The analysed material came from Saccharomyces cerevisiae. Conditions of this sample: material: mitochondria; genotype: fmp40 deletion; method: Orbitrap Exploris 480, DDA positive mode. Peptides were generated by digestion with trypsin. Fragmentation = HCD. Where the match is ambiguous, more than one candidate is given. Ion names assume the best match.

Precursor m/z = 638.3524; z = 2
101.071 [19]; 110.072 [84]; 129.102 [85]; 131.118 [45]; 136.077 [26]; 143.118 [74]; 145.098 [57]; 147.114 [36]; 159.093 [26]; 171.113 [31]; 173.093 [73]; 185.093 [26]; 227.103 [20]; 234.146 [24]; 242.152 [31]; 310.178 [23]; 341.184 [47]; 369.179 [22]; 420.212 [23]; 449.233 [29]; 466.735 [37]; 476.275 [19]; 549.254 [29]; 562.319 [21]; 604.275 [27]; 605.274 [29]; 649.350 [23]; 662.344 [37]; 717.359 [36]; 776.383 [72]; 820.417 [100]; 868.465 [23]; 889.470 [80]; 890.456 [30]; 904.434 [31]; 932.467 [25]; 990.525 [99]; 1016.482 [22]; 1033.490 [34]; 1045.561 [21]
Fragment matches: y1 +K at 147.114, y5 at 449.233, y6 +L at 562.319, y7 +S at 649.350, y9 +GN at 820.417, y11 +GL at 990.525, b2 +TA at 173.093, y1-18 at 129.102, a2 at 145.098, internal ALG at 242.152
Best hit: TALGLGNSLGGSTK (almost certain)
Mods: none
Chemical formula: C53H94N16O20
Backbone bonds with an ion: 7 of 13
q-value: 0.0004
Organism: Saccharomyces cerevisiae
Cleavage: one end was not made by the enzyme